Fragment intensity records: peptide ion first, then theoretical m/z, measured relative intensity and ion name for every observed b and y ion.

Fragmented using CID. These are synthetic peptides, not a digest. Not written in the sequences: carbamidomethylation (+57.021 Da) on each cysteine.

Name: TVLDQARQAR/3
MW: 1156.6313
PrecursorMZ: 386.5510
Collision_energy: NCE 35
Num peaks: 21
123.582 1 y2²⁺
175.119 1 y1
201.123 19 b2
246.156 1 y2
301.180 1 y5²⁺
314.207 1 b3
365.209 4 y6²⁺
374.215 1 y3
392.719 1 b7²⁺
422.723 6 y7²⁺
429.234 1 b4
456.749 1 b8²⁺
479.265 100 y8²⁺
492.267 1 b9²⁺
528.799 1 y9²⁺
530.316 1 y4
557.293 1 b5
601.353 1 y5
628.330 1 b6
729.411 1 y6
784.431 1 b7

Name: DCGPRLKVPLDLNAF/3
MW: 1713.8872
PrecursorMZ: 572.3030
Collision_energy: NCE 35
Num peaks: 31
166.086 6 y1
237.123 4 y2
276.065 3 b2
293.624 1 b5²⁺
333.086 1 b3
350.166 1 b6²⁺
351.166 1 y3
414.213 2 b7²⁺
430.139 1 b4
463.747 5 b8²⁺
464.250 3 y4
579.277 1 y5
586.240 1 b5
643.385 1 y11²⁺
682.871 17 b12²⁺
691.911 2 y12²⁺
692.361 1 y6
699.324 1 b6
720.422 8 y13²⁺
739.893 31 b13²⁺
775.411 100 b14²⁺
789.414 1 y7
800.437 1 y14²⁺
827.419 1 b7
888.483 1 y8
926.488 1 b8
1016.578 1 y9
1023.540 1 b9
1129.662 1 y10
1136.625 1 b10
1285.763 1 y11

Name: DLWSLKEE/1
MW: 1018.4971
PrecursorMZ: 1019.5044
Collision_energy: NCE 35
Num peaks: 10
405.198 20 y3
415.198 5 b3
502.230 11 b4
518.282 8 y4
605.314 15 y5
615.314 13 b5
743.409 4 b6
791.393 16 y6
872.451 100 b7
904.477 23 y7

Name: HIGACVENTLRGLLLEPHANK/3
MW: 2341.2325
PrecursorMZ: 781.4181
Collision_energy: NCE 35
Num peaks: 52
235.130 3 y4²⁺
251.150 22 b2
261.156 6 y2
308.172 1 b3
319.658 1 b6²⁺
332.193 7 y3
348.177 2 y6²⁺
379.209 5 b4
384.179 3 b7²⁺
441.200 5 b8²⁺
461.261 4 y8²⁺
469.252 5 y4
539.240 7 b5
546.314 3 y10²⁺
548.266 16 b10²⁺
566.305 54 y5
624.365 9 y11²⁺
626.317 12 b11²⁺
638.308 6 b6
695.347 23 y6
711.370 23 b13²⁺
731.430 8 y13²⁺
767.350 31 b7
767.912 31 b14²⁺
788.452 1 y14²⁺
808.431 16 y7
824.454 20 b15²⁺
852.973 11 y15²⁺
881.393 7 b8
888.975 100 b16²⁺
902.507 13 y16²⁺
921.515 11 y8
937.501 86 b17²⁺
982.523 41 y17²⁺
1006.031 35 b18²⁺
1018.041 21 y18²⁺
1034.599 15 y9
1041.549 26 b19²⁺
1091.621 10 y10
1095.525 4 b10
1098.571 10 b20²⁺
1103.094 20 y20²⁺
1247.722 1 y11
1251.626 3 b11
1308.648 1 b12
1360.806 1 y12
1421.732 2 b13
1461.854 1 y13
1575.897 1 y14
1647.900 1 b15
1704.939 1 y15
1776.943 2 b16

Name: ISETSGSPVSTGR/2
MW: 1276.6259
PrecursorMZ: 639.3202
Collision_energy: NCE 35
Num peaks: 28
201.123 3 b2
232.140 4 y2
308.674 1 y6²⁺
330.166 3 b3
333.188 8 y3
352.190 1 y7²⁺
420.220 33 y4
424.217 1 y9²⁺
431.214 13 b4
474.741 2 y10²⁺
518.246 9 b5
519.289 3 y5
539.262 20 y11²⁺
575.267 6 b6
582.778 13 y12²⁺
616.341 100 y6
662.299 14 b7
703.373 28 y7
759.352 1 b8
760.395 80 y8
847.427 51 y9
858.420 15 b9
945.452 3 b10
948.474 39 y10
1046.500 3 b11
1077.517 11 y11
1103.521 1 b12
1164.549 5 y12

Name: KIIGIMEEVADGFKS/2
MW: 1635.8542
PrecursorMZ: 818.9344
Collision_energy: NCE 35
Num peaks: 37
234.145 1 y2
242.186 1 b2
355.270 7 b3
362.187 1 y7²⁺
381.213 1 y3
393.233 2 b7²⁺
412.292 3 b4
438.235 16 y4
491.230 2 y9²⁺
507.289 2 b9²⁺
525.376 15 b5
553.262 6 y5
600.321 24 b11²⁺
613.292 3 y11²⁺
624.299 7 y6
628.831 5 b12²⁺
641.803 5 y12²⁺
656.416 11 b6
698.345 6 y13²⁺
702.366 8 b13²⁺
723.367 9 y7
754.887 16 y14²⁺
766.413 100 b14²⁺
785.459 11 b7
852.410 8 y8
914.502 8 b8
981.452 10 y9
1013.570 7 b9
1084.607 6 b10
1112.493 27 y10
1199.634 16 b11
1225.577 4 y11
1256.656 9 b12
1282.598 18 y12
1395.682 15 y13
1403.724 16 b13
1508.766 7 y14

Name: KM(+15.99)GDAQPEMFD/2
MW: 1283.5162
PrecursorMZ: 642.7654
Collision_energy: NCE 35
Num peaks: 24
260.115 1 b5²⁺
276.138 2 b2
281.113 26 y2
324.145 1 b6²⁺
333.159 1 b3
372.671 1 b7²⁺
412.154 19 y3
437.192 4 b8²⁺
448.186 6 b4
502.712 19 b9²⁺
519.223 19 b5
541.196 4 y4
576.247 100 b10²⁺
638.249 1 y5
647.282 7 b6
744.334 2 b7
766.308 6 y6
837.345 4 y7
873.377 22 b8
952.372 3 y8
1004.418 59 b9
1009.393 3 y9
1151.486 1 b10
1156.429 1 y10

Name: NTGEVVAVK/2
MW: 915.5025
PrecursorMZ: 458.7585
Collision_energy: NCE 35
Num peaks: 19
147.113 5 y1
216.098 33 b2
246.181 3 y2
258.181 1 y5²⁺
273.119 2 b3
317.218 8 y3
322.703 1 y6²⁺
351.213 1 y7²⁺
401.737 18 y8²⁺
402.162 18 b4
416.287 7 y4
501.230 4 b5
515.355 12 y5
600.299 4 b6
644.398 8 y6
671.336 1 b7
701.419 100 y7
770.404 7 b8
802.467 2 y8

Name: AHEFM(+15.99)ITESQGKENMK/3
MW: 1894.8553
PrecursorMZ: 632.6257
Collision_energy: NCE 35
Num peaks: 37
209.103 15 b2
243.111 1 b4²⁺
261.123 1 y4²⁺
278.153 2 y2
325.171 2 y5²⁺
338.146 8 b3
373.171 1 b6²⁺
392.196 3 y3
461.227 6 y8²⁺
485.214 5 b4
488.216 3 b8²⁺
521.239 4 y4
525.748 6 y9²⁺
531.732 6 b9²⁺
576.272 8 y10²⁺
595.761 7 b10²⁺
624.272 87 b11²⁺
632.814 1 y11²⁺
649.334 1 y5
688.319 1 b12²⁺
706.331 15 y12²⁺
706.355 15 y6
745.334 3 b6
779.866 32 y13²⁺
809.862 2 b14²⁺
834.414 3 y7
844.387 100 y14²⁺
846.381 3 b7
875.382 6 b15²⁺
921.446 4 y8
975.424 4 b8
1050.488 1 y9
1062.456 2 b9
1151.536 2 y10
1190.515 1 b10
1264.620 1 y11
1411.656 1 y12

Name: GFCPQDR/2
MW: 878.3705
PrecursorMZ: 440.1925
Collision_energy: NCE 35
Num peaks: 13
175.119 1 y1
205.097 12 b2
258.132 1 y4²⁺
290.146 2 y2
338.148 100 y5²⁺
365.128 69 b3
411.682 2 y6²⁺
418.204 2 y3
462.181 1 b4
515.257 100 y4
590.239 1 b5
675.288 37 y5
705.266 1 b6